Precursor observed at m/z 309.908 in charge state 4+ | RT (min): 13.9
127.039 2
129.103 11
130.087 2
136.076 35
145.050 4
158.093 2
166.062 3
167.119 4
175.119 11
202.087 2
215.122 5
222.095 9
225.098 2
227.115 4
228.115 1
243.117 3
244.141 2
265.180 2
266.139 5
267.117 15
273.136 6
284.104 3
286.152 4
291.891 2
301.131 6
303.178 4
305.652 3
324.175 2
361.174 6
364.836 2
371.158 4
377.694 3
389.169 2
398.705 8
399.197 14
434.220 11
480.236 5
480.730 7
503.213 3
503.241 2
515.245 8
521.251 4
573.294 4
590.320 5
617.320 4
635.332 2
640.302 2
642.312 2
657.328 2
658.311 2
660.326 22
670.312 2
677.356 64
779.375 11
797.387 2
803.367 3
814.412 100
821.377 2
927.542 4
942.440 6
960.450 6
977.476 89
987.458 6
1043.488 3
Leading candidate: KMYHSRMQR
Confidence: 99%
Calculated mass: 1235.6016 Da | Matched intensity: 72% | Backbone bonds with an ion: 7 of 8 | Protein match: Immediate early response gene 2 protein (IER2, Q9BTL4) | Protein positions: 17-25 | Taxon: Homo sapiens | Measured neutral mass: 1235.603 Da | Order taken from the database: K1-M2
Explained peaks:
175.119: y1
303.178: y2
434.220: y3
590.320: y4
677.356: y5
814.412: y6
977.476: y7
158.093: y1-17
286.152: y2-17
573.294: y4-17
660.326: y5-17
797.387: y6-17
398.705: y6-18^2+
399.197: y6-17^2+
960.450: y7-17
480.236: y7-18^2+
480.730: y7-17^2+
243.117: b2-17
305.652: p-17^4+
225.098: internal-HS
244.141: internal-SR
273.136: internal-YH-28
301.131: internal-YH
503.241: internal-SRMQ
136.076: Imm-Y

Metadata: The specimen is from Homo sapiens. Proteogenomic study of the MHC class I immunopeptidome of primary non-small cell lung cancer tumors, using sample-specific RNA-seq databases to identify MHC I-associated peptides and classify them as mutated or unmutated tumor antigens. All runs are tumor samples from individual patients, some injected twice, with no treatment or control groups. Sample details: material: lung tumor tissue; clinical group: non-small cell lung carcinoma; extract: MHC class I immunoprecipitation (W6/32), eluted peptides. The experiment did not involve protease digestion of the sample. Instrument | orbitrap.